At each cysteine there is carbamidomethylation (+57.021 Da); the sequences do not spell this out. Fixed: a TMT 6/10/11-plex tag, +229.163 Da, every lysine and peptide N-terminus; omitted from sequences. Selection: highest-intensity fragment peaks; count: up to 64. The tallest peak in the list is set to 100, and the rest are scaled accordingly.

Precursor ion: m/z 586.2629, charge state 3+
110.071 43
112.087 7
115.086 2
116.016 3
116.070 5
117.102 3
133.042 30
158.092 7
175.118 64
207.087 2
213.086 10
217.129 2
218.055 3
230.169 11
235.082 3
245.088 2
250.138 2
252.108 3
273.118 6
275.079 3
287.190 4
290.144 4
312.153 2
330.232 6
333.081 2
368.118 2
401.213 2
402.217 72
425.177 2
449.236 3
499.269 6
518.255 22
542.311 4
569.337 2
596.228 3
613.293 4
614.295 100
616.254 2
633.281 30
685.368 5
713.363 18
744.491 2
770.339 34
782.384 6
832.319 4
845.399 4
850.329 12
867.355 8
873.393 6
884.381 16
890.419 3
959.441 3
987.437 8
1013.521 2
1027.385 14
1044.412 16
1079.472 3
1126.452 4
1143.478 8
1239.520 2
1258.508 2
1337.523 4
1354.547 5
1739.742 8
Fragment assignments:
175.118 → y1
290.144 → y2
518.255 → y4
633.281 → y5
770.339 → y6
884.381 → y7
1044.412 → y8
1143.478 → y9
1258.508 → y10
287.190 → b1
402.217 → b2
499.269 → b3
614.295 → b4
713.363 → b5
873.393 → b6
987.437 → b7
1239.520 → b9
1354.547 → b10
158.092 → y1-NH3
273.118 → y2-NH3
616.254 → y5-NH3
867.355 → y7-NH3
1027.385 → y8-NH3
1126.452 → y9-NH3
1337.523 → b10-NH3
685.368 → a5
845.399 → a6
959.441 → a7
213.086 → internal DP
252.108 → internal NH
275.079 → internal CN
312.153 → internal PDV
368.118 → internal HDD
110.071 → immonium H
112.087 → immonium R-NH3
133.042 → immonium C(cam)
230.169 → intact tag
Putative IDs:
1) GDPDVCNHDDLDR [very strong]
Mass error: -0.9 ppm
Cleavages seen: 12 of 12

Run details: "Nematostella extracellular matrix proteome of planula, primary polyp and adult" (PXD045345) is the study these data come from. Sample: Nematostella vectensis. The sample: material: decellularized mesoglea (extracellular matrix). Digestion of the proteins employed trypsin. MS used: Q Exactive.